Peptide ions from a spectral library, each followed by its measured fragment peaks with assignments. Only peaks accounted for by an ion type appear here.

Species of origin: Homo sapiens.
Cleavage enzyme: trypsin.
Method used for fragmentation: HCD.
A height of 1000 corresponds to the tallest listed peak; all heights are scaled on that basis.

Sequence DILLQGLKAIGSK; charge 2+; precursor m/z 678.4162
1. 129.102 = 135 "y1-H2O"
2. 147.113 = 70 "y1"
3. 199.180 = 134 "int IL-CO"
4. 201.123 = 745 "a2"
5. 227.175 = 70 "int IL"
6. 229.118 = 1000 "b2"
7. 242.149 = 62 "int LQ"
8. 291.166 = 189 "y3"
9. 342.202 = 761 "b3"
10. 404.252 = 65 "y4"
11. 442.763 = 161 "y9-NH3(2+)"
12. 451.277 = 156 "y9(2+)"
13. 475.288 = 239 "y5"
14. 507.820 = 289 "y10(2+)"
15. 564.361 = 356 "y11(2+)"
16. 603.385 = 128 "y6"
17. 773.487 = 756 "y8"
18. 884.520 = 408 "y9-NH3"
19. 901.547 = 373 "y9"
20. 1014.633 = 548 "y10"
21. 1127.706 = 177 "y11"
Est. probability: 99%

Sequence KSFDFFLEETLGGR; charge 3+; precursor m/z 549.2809
1. 120.081 = 749 "imm. F"
2. 158.094 = 185 "y1-NH3"
3. 175.120 = 254 "y1"
4. 187.145 = 49 "int TL-CO"
5. 215.140 = 77 "int TL"
6. 232.141 = 77 "y2"
7. 241.082 = 67 "int EE-H2O"
8. 243.134 = 77 "int LE"
9. 259.094 = 43 "int EE"
10. 272.136 = 162 "y3-NH3"
11. 289.163 = 1000 "y3"
12. 385.220 = 43 "y4-NH3"
13. 402.248 = 455 "y4"
14. 478.231 = 58 "b4"
15. 503.293 = 448 "y5"
16. 614.331 = 152 "y6-H2O"
17. 625.297 = 212 "b5"
18. 632.340 = 292 "y6"
19. 743.370 = 203 "y7-H2O"
20. 754.362 = 53 "b6-H2O"
21. 761.375 = 279 "y7"
22. 772.364 = 326 "b6"
23. 867.447 = 48 "b7-H2O"
24. 885.458 = 64 "b7"
Est. probability: 99%

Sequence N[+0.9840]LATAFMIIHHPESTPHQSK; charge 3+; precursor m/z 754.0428
1. 110.071 = 84 "imm. H"
2. 120.081 = 67 "imm. F"
3. 129.102 = 88 "y1-H2O"
4. 173.092 = 108 "y3-NH3(2+)"
5. 201.123 = 1000 "a2"
6. 229.118 = 740 "b2"
7. 275.124 = 87 "int HH"
8. 300.155 = 290 "b3"
9. 362.203 = 81 "y3"
10. 383.192 = 189 "b4-H2O"
11. 401.203 = 116 "b4"
12. 454.229 = 154 "b5-H2O"
13. 505.746 = 76 "y9(2+)"
14. 574.276 = 66 "y10(2+)"
15. 596.313 = 240 "y5"
16. 642.806 = 126 "y11(2+)"
17. 678.005 = 85 "y18(3+)"
18. 699.352 = 114 "y12(2+)"
19. 755.889 = 212 "y13(2+)"
20. 784.391 = 78 "y7"
21. 821.411 = 253 "y14(2+)"
22. 886.439 = 56 "y15-NH3(2+)"
23. 894.945 = 418 "y15(2+)"
24. 930.461 = 355 "y16(2+)"
25. 980.986 = 420 "y17(2+)"
26. 1007.504 = 76 "y18-H2O(2+)"
27. 1010.489 = 573 "y9"
28. 1016.507 = 369 "y18(2+)"
29. 1129.547 = 57 "y10-H2O"
30. 1147.552 = 230 "y10"
31. 1284.609 = 135 "y11"
Est. probability: 99%

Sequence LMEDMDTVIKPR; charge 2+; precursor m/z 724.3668
1. 104.053 = 94 "imm. M"
2. 175.119 = 286 "y1"
3. 217.137 = 1000 "a2"
4. 245.132 = 429 "b2"
5. 261.091 = 96 "int ME"
6. 272.172 = 529 "y2"
7. 376.117 = 148 "int MED"
8. 400.267 = 464 "y3"
9. 480.270 = 131 "y8(2+)"
10. 489.201 = 180 "b4"
11. 513.351 = 319 "y4"
12. 537.785 = 161 "y9(2+)"
13. 602.306 = 217 "y10(2+)"
14. 612.419 = 171 "y5"
15. 667.825 = 223 "y11(2+)"
16. 713.467 = 399 "y6"
17. 828.494 = 518 "y7"
18. 959.537 = 289 "y8"
19. 1074.560 = 541 "y9"
20. 1185.590 = 92 "y10-H2O"
21. 1203.604 = 720 "y10"
22. 1334.641 = 93 "y11"
Est. probability: 99%

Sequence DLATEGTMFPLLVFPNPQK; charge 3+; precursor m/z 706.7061
1. 104.053 = 152 "imm. M"
2. 120.081 = 970 "imm. F"
3. 129.102 = 184 "y1-H2O"
4. 130.086 = 82 "y1-NH3"
5. 147.113 = 181 "y1"
6. 183.149 = 297 "int PL-CO"
7. 201.124 = 942 "a2"
8. 211.144 = 319 "int PL"
9. 212.102 = 163 "int PN"
10. 226.118 = 188 "int PQ"
11. 229.119 = 716 "b2"
12. 292.163 = 76 "y5(2+)"
13. 300.155 = 244 "b3"
14. 324.228 = 156 "int PLL"
15. 365.698 = 124 "y6(2+)"
16. 372.224 = 664 "y3"
17. 583.320 = 1000 "y5"
18. 670.307 = 129 "b7-H2O"
19. 730.391 = 757 "y6"
20. 801.350 = 153 "b8-H2O"
21. 829.458 = 626 "y7"
22. 942.547 = 346 "y8"
23. 948.408 = 180 "b9-H2O"
24. 1055.625 = 67 "y9"
25. 1152.675 = 388 "y10"
Est. probability: 99%